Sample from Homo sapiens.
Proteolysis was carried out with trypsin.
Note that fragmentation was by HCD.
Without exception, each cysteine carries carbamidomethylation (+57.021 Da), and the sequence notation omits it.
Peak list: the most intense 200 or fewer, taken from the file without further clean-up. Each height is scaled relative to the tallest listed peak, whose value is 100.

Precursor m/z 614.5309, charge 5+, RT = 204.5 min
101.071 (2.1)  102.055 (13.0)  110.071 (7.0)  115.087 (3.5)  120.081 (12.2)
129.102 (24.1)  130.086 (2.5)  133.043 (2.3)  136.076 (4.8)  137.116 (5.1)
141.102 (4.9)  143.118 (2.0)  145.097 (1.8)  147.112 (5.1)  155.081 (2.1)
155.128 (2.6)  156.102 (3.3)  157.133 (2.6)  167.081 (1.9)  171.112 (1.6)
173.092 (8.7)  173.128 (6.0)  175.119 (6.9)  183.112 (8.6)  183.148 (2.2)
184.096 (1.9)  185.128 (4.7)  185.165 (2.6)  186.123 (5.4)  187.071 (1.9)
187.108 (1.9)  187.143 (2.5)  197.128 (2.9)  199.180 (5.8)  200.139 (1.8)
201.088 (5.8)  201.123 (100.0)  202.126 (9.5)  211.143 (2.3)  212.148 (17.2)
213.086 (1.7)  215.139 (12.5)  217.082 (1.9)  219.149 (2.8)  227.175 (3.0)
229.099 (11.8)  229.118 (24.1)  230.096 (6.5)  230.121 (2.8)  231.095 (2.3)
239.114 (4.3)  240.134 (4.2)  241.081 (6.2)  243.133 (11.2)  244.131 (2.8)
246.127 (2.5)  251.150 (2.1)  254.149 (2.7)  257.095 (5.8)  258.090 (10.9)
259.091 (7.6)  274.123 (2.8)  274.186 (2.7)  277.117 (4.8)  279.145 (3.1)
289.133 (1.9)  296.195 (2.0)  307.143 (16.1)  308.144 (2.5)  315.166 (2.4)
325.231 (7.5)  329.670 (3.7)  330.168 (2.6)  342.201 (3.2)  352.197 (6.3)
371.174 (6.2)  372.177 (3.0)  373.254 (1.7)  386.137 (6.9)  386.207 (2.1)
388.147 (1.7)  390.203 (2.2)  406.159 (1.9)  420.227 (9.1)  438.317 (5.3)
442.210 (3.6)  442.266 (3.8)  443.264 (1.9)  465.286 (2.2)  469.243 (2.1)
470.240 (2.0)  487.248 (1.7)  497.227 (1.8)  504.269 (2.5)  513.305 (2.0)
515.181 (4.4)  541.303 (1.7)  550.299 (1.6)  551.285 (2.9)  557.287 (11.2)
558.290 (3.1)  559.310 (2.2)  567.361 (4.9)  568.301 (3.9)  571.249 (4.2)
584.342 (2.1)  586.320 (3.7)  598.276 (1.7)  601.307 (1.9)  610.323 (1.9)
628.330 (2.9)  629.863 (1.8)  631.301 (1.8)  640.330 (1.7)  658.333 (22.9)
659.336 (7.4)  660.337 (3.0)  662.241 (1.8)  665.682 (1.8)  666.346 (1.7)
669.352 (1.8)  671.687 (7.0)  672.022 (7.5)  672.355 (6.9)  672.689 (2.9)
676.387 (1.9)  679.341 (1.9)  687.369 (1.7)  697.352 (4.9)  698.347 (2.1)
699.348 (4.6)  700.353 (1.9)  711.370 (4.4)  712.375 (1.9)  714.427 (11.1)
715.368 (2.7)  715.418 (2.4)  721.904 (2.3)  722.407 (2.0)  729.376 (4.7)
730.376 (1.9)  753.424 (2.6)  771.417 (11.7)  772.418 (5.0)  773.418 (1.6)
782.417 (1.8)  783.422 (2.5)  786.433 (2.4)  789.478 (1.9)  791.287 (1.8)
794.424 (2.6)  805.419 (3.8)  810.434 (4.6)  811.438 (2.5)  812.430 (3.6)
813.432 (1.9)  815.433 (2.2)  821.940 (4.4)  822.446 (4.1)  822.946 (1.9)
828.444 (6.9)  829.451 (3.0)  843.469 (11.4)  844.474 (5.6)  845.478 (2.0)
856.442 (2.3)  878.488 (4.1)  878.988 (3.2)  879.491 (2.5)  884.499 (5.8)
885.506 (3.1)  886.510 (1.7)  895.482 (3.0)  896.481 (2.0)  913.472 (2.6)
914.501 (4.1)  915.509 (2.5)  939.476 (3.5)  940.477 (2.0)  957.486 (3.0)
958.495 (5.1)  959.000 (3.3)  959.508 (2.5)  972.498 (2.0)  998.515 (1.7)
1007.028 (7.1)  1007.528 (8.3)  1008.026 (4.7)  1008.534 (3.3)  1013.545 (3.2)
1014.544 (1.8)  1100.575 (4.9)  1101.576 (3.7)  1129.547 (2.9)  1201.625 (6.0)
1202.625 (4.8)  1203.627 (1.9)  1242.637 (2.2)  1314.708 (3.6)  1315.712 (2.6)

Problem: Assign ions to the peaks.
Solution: 201.123 is a2 | 229.118 is b2 | 129.102 is y1-H2O | 658.333 is y5 | 307.143 is y2 | 102.055 is immonium E | 215.139 is internal LT | 771.417 is y6 | 557.287 is y4 | 243.133 is internal LE | 258.090 is internal PC | 202.126 is a2 M+1 | 420.227 is y3 | 173.092 is internal AT | 1007.528 is y17^2+ M+1 | 259.091 is internal EE | 672.022 is y17^3+ M+1 | 659.336 is y5 M+1 | 1007.028 is y17^2+ | 671.687 is y17^3+ | 110.071 is immonium H | 828.444 is a8 | 672.355 is y17^3+ M+2 | 230.096 is internal PC-CO | 352.197 is internal ITH | 371.174 is internal PCL | 241.081 is internal EE-H2O | 1201.625 is y10 | 199.180 is internal LL-CO | 884.499 is y7 | 201.088 is internal AE | 186.123 is internal GK | 958.495 is y16^2+ | 147.112 is y1 | 772.418 is y6 M+1 | 1100.575 is y9 | 1202.625 is y10 M+1 | 185.128 is internal LA | 1008.026 is y17^2+ M+2 | 699.348 is internal PCLAEK | 821.940 is y14^2+ | 239.114 is internal TH | 822.446 is y14^2+ M+1 | 878.488 is y15^2+ | 568.301 is b11-H2O^2+ | 442.266 is internal LAEK | 329.670 is y5^2+ | 1101.576 is y9 M+1 | 442.210 is internal PCLA | 1314.708 is y11 | 939.476 is b9-H2O | 1008.534 is y17^2+ M+3 | 959.000 is y16^2+ M+1 | 1013.545 is y8 | 878.988 is y15^2+ M+1 | 342.201 is b3 | 558.290 is y4 M+1 | 885.506 is y7 M+1 | 279.145 is y4^2+ | 829.451 is a8 M+1 | 660.337 is y5 M+2 | 372.177 is internal LEE | 957.486 is b9 | 227.175 is internal LL | 197.128 is internal VP | 672.689 is y17^3+ M+3 | 274.123 is internal CL | 230.121 is b2 M+1 | 330.168 is internal SEL | 1315.712 is y11 M+1 | 157.133 is internal LA-CO | 879.491 is y15^2+ M+2 | 130.086 is y1-NH3 | 246.127 is internal CL-CO | 959.508 is y16^2+ M+2 | 308.144 is y2 M+1 | 187.143 is internal LT-CO | 315.166 is internal EGK | 133.043 is immonium C(cam) | 721.904 is y12^2+ | 856.442 is b8 | 251.150 is internal HI | 155.081 is internal AT-H2O | 940.477 is b9-H2O M+1 | 722.407 is y12^2+ M+1 | 470.240 is b9-H2O^2+ | 217.082 is internal SE | 1203.627 is y10 M+2 | 822.946 is y14^2+ M+2 | 289.133 is y2-H2O | 700.353 is internal PCLAEK M+1 | 187.071 is internal EG | 1014.544 is y8 M+1 | 200.139 is internal KA | 145.097 is internal AT-CO | 886.510 is y7 M+2 | 998.515 is y17-NH3^2+ | 773.418 is y6 M+2

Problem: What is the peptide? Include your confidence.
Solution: {"DLLEEGKATVPCLAEKLTSELITHICK": 0.99}